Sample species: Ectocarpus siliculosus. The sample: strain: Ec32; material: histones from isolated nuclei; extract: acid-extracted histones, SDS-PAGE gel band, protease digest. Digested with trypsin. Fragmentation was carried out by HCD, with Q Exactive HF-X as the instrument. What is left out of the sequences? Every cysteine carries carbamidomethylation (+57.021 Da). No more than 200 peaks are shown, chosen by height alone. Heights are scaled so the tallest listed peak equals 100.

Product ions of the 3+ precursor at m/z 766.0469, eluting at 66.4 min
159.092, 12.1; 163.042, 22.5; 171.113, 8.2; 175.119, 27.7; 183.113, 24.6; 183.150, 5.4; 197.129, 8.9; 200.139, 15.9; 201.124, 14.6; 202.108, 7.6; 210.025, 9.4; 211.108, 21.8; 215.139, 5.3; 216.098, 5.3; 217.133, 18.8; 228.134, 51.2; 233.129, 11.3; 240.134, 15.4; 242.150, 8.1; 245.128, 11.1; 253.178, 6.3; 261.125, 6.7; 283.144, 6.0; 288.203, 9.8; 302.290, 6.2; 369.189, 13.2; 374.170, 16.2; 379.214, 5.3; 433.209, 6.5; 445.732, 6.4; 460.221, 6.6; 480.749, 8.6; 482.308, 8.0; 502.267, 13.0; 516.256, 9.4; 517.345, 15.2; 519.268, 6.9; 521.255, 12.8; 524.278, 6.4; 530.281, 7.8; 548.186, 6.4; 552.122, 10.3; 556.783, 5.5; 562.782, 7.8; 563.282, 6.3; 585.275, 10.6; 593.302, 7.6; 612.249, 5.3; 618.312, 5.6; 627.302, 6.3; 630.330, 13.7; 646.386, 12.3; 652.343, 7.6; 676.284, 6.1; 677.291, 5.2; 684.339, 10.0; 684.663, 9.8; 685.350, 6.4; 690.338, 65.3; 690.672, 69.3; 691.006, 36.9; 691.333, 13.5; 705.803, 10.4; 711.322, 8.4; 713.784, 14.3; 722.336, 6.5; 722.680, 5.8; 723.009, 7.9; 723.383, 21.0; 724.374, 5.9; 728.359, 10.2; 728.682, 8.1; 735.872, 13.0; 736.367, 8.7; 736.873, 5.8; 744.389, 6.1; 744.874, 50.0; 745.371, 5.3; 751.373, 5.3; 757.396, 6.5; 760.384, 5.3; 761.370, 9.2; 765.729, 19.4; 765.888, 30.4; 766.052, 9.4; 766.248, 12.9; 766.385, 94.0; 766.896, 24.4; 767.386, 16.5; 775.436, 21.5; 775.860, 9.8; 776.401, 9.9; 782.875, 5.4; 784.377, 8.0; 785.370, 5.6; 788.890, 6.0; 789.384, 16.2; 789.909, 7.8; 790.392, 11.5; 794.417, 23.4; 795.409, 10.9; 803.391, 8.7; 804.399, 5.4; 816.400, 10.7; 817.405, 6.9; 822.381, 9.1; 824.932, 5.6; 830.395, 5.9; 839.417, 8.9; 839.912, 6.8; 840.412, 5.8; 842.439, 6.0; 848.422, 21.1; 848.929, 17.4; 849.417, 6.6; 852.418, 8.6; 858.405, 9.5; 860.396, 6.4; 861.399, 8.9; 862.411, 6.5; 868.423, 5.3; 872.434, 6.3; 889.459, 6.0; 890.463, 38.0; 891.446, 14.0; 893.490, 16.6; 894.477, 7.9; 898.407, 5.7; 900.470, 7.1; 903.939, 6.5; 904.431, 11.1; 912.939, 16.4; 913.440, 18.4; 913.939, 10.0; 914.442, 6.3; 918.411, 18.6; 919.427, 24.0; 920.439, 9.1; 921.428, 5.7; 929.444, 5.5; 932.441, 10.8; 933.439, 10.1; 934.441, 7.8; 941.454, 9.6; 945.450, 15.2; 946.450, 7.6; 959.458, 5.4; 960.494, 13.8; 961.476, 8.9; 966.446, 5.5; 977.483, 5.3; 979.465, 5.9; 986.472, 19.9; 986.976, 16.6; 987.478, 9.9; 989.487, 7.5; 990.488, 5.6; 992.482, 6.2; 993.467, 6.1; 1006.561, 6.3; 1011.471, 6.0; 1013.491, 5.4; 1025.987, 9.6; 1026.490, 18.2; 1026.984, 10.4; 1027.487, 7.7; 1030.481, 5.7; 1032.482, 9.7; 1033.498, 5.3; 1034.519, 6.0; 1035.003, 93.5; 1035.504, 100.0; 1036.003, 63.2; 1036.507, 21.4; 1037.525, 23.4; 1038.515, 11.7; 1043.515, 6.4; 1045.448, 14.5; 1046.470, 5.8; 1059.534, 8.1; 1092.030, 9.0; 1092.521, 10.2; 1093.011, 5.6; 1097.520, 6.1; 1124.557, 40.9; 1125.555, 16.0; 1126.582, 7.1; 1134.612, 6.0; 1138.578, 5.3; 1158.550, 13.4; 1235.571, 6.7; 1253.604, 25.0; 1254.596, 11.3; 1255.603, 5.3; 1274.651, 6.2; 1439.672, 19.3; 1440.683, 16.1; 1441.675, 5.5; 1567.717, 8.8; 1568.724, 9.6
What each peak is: 159.092 [immonium W]; 175.119 [y1]; 200.139 [a2]; 211.108 [b2-NH3]; 228.134 [b2]; 288.203 [y2]; 374.170 [internal PFE]; 379.214 [y6-H2O^2+]; 445.732 [y7^2+]; 502.267 [internal PFEK]; 517.345 [y4]; 519.268 [y8^2+]; 562.782 [y9^2+]; 563.282 [y9^2+ M+1]; 627.302 [y10^2+]; 646.386 [y5]; 690.338 [y16^3+]; 690.672 [y16^3+ M+1]; 691.006 [y16^3+ M+2]; 760.384 [precursor-NH3^3+]; 775.436 [y6]; 775.860 [y12-NH3^2+]; 784.377 [y12^2+]; 816.400 [internal PFEKQW]; 817.405 [internal PFEKQW M+1]; 839.417 [y13-H2O^2+]; 839.912 [y13-H2O^2+ M+1]; 840.412 [y13-H2O^2+ M+2]; 848.422 [y13^2+]; 848.929 [y13^2+ M+1]; 872.434 [y7-H2O]; 890.463 [y7]; 903.939 [y14-H2O^2+]; 904.431 [y14-NH3^2+]; 912.939 [y14^2+]; 913.440 [y14^2+ M+1]; 913.939 [y14^2+ M+2]; 914.442 [y14^2+ M+3]; 977.483 [y15-H2O^2+]; 986.472 [y15^2+]; 986.976 [y15^2+ M+1]; 987.478 [y15^2+ M+2]; 1025.987 [y16-H2O^2+]; 1026.490 [b8-NH3]; 1027.487 [b8-NH3 M+1]; 1035.003 [y16^2+]; 1035.504 [y16^2+ M+1]; 1036.003 [y16^2+ M+2]; 1036.507 [y16^2+ M+3]; 1037.525 [y8]; 1043.515 [b8]; 1092.030 [y17^2+]; 1124.557 [y9]; 1125.555 [y9 M+1]; 1235.571 [y10-H2O]; 1253.604 [y10]; 1254.596 [y10 M+1]; 1255.603 [y10 M+2]; 1439.672 [y11]; 1440.683 [y11 M+1]; 1441.675 [y11 M+2]; 1567.717 [y12]; 1568.724 [y12 M+1]
First choice: INPFEKQWESFDEETKLR - confident, 99%
Modifications: none
Calculated monoisotopic mass: 2295.1172 Da
Precursor error: +0.7 ppm
Explained intensity: 46%
Backbone bonds with an ion: 16 of 17
Source protein: Chlorophyll binding protein (LHC, D7FKU4)
Protein positions: 156-173
Neutral mass: 2295.119 Da
Order not shown by the fragments: T15-K16